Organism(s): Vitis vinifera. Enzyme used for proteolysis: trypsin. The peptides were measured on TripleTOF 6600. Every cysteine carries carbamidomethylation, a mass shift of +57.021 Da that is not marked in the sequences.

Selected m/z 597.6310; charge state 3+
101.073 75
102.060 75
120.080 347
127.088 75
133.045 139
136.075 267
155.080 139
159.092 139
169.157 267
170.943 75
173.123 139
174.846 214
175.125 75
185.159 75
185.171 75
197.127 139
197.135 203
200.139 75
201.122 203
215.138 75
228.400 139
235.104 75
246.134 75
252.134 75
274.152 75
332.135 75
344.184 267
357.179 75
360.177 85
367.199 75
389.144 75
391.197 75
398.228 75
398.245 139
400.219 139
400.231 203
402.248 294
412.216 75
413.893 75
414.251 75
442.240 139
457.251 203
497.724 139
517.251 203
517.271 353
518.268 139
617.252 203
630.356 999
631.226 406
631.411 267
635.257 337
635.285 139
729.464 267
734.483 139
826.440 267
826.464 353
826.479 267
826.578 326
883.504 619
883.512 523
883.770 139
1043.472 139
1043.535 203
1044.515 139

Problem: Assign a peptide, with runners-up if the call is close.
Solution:
- IDDFGSLCGPVLDQVR (high, 99%)

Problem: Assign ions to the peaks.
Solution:
| m/z | ion |
|---|---|
| 101.073 | immonium Q |
| 120.080 | immonium F |
| 133.045 | immonium C(cam) |
| 175.125 | y1 |
| 201.122 | a2 |
| 357.179 | int. LDQ |
| 402.248 | y3 |
| 517.271 | y4 |
| 518.268 | y4 isotope |
| 617.252 | b6-H2O |
| 630.356 | y5 |
| 635.257 | b6 |
| 826.479 | y7 |
| 883.504 | y8 |
| 1043.535 | y9 |